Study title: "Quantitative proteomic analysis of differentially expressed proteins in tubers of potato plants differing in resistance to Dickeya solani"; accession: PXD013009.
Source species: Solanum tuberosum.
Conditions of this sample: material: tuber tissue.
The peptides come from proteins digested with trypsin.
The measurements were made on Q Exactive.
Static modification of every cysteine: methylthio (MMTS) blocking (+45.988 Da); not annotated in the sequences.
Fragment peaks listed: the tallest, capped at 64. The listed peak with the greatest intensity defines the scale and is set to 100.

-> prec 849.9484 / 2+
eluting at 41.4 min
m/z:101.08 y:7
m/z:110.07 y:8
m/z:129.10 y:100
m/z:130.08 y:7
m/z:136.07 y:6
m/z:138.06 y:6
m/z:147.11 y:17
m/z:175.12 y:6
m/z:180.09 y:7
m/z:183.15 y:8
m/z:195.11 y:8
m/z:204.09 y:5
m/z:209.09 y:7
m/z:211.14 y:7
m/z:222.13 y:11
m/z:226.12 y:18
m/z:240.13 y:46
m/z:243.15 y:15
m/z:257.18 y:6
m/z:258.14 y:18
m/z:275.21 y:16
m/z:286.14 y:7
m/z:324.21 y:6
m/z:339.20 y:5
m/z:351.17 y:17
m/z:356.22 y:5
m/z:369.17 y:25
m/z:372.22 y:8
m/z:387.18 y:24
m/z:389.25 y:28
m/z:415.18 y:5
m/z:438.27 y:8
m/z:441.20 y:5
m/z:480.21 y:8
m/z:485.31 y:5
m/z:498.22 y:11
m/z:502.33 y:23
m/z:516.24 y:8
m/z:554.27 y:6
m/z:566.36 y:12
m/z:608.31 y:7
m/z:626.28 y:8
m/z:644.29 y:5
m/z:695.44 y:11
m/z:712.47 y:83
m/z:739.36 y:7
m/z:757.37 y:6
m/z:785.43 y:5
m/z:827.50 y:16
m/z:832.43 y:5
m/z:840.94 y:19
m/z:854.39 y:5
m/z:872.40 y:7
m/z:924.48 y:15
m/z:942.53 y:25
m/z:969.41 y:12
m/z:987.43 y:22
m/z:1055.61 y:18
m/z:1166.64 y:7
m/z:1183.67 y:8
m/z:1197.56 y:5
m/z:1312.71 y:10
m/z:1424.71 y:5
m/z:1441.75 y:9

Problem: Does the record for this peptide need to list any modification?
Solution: No modifications to list.

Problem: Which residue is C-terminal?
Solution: Lysine, i.e. K.

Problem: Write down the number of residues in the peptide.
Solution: 14 residues long.

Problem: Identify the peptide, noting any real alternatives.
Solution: EKEEQIDDPILNKK - firm

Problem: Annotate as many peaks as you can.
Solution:
* 129.10 = y1-H2O
* 712.47 = y6
* 240.13 = b2-H2O
* 389.25 = y3
* 942.53 = y8
* 387.18 = b3
* 502.33 = y4
* 987.43 = b8
* 840.94 = precursor-H2O++
* 1055.61 = y9
* 275.21 = y2
* 827.50 = y7
* 243.15 = internal NK
* 969.41 = b8-H2O
* 498.22 = b4-H2O
* 695.44 = y6-NH3
* 1312.71 = y11
* 1441.75 = y12
* 1183.67 = y10
* 372.22 = y3-NH3
* 626.28 = b5-H2O
* 1166.64 = y10-NH3
* 739.36 = b6-H2O
* 872.40 = b7
* 757.37 = b6
* 854.39 = b7-H2O
* 1197.56 = b10
* 644.29 = b5
* 785.43 = y13++
* 485.31 = y4-NH3

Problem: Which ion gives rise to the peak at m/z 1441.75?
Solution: The signal at m/z 1441.75 is annotated y12: the last 12 residues (EEQIDDPILNKK), charge 1+.